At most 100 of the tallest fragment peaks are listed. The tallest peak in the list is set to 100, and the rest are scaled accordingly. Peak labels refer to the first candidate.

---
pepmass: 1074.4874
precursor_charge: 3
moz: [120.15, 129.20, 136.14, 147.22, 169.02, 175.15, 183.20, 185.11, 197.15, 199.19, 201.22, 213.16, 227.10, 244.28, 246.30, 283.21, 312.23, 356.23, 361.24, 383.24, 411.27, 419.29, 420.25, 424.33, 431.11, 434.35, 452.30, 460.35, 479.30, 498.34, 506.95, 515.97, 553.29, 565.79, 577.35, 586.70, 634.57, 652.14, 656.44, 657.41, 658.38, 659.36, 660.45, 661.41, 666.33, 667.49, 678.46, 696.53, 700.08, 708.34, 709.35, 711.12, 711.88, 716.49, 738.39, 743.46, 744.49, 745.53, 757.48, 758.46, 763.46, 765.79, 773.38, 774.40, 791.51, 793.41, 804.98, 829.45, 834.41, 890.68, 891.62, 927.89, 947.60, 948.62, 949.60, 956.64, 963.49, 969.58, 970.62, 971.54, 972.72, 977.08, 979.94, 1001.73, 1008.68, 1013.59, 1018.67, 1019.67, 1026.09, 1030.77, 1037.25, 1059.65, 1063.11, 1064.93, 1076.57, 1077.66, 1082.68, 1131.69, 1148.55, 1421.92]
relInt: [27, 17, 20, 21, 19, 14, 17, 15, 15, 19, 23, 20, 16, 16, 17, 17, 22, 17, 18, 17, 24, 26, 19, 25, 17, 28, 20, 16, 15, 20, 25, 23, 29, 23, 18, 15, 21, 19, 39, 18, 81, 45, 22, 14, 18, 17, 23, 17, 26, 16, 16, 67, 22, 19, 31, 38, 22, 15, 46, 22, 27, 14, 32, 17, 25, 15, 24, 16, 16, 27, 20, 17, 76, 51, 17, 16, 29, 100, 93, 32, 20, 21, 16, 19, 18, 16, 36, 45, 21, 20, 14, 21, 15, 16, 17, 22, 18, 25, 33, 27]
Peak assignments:
- y1+, 147.22
- y2+, 246.30
- y3+, 361.24
- y4+, 460.35
- y6+, 656.44
- y7+, 743.46
- y8+, 890.68
- y9+, 947.60
- y10+, 1018.67
- y11+, 1131.69
- y27++, 1421.92
- b3+, 283.21
- b8+, 738.39
- b11+, 1019.67
- b12+, 1148.55
- b15++, 773.38
- y1-H2O+, 129.20
- b5-H2O+, 419.29
- immonium F, 120.15
- y6+ M+1, 657.41
- y7+ M+1, 744.49
- y8+ M+1, 891.62
- y9+ M+1, 948.62
Candidate sequences:
1. NAPPGGDEPLAETES(+79.97)ESEAELAGFSPVVDVK, tentative, 40%
2. NAPPGGDEPLAET(+79.97)ESESEAELAGFSPVVDVK, speculative, 30%
3. NAPPGGDEPLAETESES(+79.97)EAELAGFSPVVDVK, speculative, 25%
Same sequence; the site is what is uncertain.
Protein: Reticulophagy regulator 2 (RETREG2, Q8NC44)
Species: Homo sapiens

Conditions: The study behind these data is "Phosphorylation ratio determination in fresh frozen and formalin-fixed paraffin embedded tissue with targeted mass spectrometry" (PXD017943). Material from Homo sapiens was analysed. Conditions of this sample: material: fresh frozen brain tissue; clinical group: glioblastoma multiforme. Run on Orbitrap Fusion Lumos. MS2 resolution: low (0.5 m/z tolerance).